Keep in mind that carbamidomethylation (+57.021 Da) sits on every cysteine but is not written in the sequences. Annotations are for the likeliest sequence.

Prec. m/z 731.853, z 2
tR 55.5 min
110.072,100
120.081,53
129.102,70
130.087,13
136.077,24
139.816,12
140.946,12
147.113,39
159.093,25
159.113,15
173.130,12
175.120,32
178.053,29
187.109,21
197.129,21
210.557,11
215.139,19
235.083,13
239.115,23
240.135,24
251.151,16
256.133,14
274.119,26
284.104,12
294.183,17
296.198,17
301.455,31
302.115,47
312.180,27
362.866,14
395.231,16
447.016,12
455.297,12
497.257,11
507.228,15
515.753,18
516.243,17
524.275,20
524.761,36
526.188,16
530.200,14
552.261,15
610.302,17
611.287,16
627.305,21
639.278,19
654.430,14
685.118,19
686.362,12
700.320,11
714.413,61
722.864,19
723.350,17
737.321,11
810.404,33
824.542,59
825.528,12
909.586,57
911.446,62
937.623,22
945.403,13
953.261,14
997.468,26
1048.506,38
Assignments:
y1 +K: 147.113
y2 +F: 294.183
y3 +T: 395.231
y4 +E: 524.275
y7 +ASQ: 810.404
y8 +T: 911.446
y9 +H: 1048.506
y9++: 524.761
b2 +DW: 302.115
b4 +LH: 552.261
y1-H2O: 129.102
y1-NH3: 130.087
y9-H2O++: 515.753
y9-NH3++: 516.243
b2-H2O: 284.104
a2: 274.119
precursor-NH3++: 723.350
imm(H): 110.072
imm(F): 120.081
imm(W): 159.093
Interpretation: DWLHTASQETFK
Estimated confidence: 99%
Not ruled out: none
Mods: none
Matched intensity: 43%
Bonds covered: 8 of 11
Measured neutral mass: 1461.691 Da
Residues whose order the peaks leave open: D1-W2, A6-Q8

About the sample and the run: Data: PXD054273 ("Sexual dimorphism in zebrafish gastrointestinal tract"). Derived from Danio rerio. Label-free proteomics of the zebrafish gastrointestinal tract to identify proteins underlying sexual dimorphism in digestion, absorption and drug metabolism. Sample details: material: gastrointestinal tract. Proteolysis was carried out with trypsin. Acquisition: HCD on Q Exactive HF.